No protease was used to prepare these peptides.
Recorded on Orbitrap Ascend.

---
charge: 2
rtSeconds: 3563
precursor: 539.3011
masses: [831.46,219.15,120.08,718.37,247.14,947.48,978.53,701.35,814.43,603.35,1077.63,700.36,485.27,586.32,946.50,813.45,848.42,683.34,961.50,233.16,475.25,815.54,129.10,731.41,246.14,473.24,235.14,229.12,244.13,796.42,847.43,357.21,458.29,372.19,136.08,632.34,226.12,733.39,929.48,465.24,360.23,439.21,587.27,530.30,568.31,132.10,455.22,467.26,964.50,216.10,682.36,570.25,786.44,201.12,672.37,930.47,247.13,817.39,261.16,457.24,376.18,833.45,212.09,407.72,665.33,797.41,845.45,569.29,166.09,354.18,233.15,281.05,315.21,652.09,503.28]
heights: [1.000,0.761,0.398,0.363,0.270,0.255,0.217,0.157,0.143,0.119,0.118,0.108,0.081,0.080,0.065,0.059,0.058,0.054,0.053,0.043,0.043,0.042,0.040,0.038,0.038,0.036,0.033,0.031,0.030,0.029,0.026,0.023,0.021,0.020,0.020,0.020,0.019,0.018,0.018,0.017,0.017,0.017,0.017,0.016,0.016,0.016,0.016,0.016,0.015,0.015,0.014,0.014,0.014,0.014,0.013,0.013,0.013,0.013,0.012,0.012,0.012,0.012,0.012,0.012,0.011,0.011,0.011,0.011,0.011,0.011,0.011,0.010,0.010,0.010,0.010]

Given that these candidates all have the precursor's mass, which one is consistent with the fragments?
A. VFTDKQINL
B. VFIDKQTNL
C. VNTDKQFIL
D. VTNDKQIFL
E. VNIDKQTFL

Candidate B, VFIDKQTNL. How many b and y ions match? 6 for A, 11 for B, 3 for C, 4 for D and 3 for E.

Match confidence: 0.99
Peak labels:
Imm-F 120.08
y_1 132.10
int(TN) 216.10
a_2 219.15
y_2-NH3 229.12
int(FI-CO) 233.16
int(DK) 244.13
y_2 246.14
b_2 247.14
int(FI) 261.16
int(IDK) 357.21
b_3 360.23
int(DKQ) 372.19
int(FID) 376.18
b_4-H2O 457.24
b_8-NH3++ 465.24
int(DKQT) 473.24
b_4 475.25
int(IDKQ) 485.27
p-H2O++ 530.30
b_5-NH3 586.32
b_5 603.35
y_6-H2O 700.36
y_6-NH3 701.35
y_6 718.37
b_6 731.41
y_7-H2O 813.45
y_7 831.46
b_8-NH3 929.48
b_8 946.50
y_8-NH3 961.50
y_8 978.53